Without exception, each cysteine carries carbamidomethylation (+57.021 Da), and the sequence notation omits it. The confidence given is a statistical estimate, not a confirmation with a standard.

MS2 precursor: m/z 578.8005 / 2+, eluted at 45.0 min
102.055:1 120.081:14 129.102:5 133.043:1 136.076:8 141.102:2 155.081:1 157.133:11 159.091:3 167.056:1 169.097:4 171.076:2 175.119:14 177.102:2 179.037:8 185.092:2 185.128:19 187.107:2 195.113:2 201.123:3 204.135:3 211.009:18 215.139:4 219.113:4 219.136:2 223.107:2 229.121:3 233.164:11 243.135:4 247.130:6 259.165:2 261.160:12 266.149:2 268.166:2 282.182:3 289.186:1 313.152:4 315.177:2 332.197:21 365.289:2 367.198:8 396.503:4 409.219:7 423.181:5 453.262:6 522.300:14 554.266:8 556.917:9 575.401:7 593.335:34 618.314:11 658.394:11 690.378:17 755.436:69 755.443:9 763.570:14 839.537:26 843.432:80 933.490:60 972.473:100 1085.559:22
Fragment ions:
y1 +R	175.119
y3 +FS	409.219
y4 +L	522.300
y5 +A	593.335
y7 +SY	843.432
y8 +E	972.473
y9 +L	1085.559
b2 +AL	185.128
a2	157.133
LE-CO internal	215.139
LF-CO internal	233.164
LE internal	243.135
LF internal	261.160
ALF internal	332.197
imm E	102.055
imm F	120.081
imm Y	136.076
Top candidate: ALESYALFSR
Reliability: 90%
Close rivals: none close
Formula: C53H81N13O16
Precursor mass error: -5.2 ppm
From protein: Signal recognition particle subunit SRP68 (CHLRE_06g267100v5, A0A2K3DN40)
Species: Chlamydomonas reinhardtii
Measured neutral mass: 1155.586 Da
Residues whose order the peaks leave open: S4-Y5, F8-S9

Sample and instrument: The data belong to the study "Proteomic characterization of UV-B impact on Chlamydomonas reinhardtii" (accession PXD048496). Sample source (organism): Chlamydomonas reinhardtii. Conditions of this sample: material: cells, membrane-enriched pellet; treatment: control (UV-B blocked); time: 16 h; medium: High Salt Medium. Enzymatic digestion was performed using trypsin. Spectrometer: Q Exactive HF.